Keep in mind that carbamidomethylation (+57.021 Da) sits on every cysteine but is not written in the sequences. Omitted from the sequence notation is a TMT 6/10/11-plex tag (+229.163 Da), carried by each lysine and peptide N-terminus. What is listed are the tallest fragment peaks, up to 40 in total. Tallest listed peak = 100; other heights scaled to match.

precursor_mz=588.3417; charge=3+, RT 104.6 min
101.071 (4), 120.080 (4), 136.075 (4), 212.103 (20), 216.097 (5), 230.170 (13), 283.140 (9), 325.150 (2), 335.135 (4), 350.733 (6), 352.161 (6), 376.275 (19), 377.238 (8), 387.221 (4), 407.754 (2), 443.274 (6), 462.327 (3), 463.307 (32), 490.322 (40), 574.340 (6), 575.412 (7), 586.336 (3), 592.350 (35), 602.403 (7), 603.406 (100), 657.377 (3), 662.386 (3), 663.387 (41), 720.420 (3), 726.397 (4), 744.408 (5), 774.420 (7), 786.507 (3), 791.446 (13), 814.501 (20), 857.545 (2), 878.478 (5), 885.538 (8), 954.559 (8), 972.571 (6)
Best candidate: FLIPNASQAESK, 0.99
PTMs: only the fixed ones
Calculated mass: 1762.0031 Da
Precursor error: +0.1 ppm
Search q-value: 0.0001
From protein: 14-3-3 domain-containing protein (YWHAZ, A0ABI7YZZ8)
Position in protein: 104-115
Organism: Felis catus
Interpreted peaks: 101.071 (Imm-Q), 120.080 (Imm-F), 212.103 (internal PN), 216.097 (internal SQ), 230.170 (cleaved tag), 283.140 (internal PNA), 376.275 (y1), 377.238 (b1), 387.221 (y5-18(2+)), 462.327 (a2), 463.307 (y2), 490.322 (b2), 574.340 (y3-18), 575.412 (a3), 592.350 (y3), 603.406 (b3), 663.387 (y4), 774.420 (y5-17), 786.507 (a5), 791.446 (y5), 814.501 (b5), 857.545 (a6), 878.478 (y6), 885.538 (b6), 954.559 (b7-18), 972.571 (b7)

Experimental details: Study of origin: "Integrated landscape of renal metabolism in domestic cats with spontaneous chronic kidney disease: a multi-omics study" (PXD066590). Source species: Felis catus. Sample conditions: material: kidney medulla. The proteins were cleaved with trypsin. For these measurements the instrument was Orbitrap Fusion Lumos.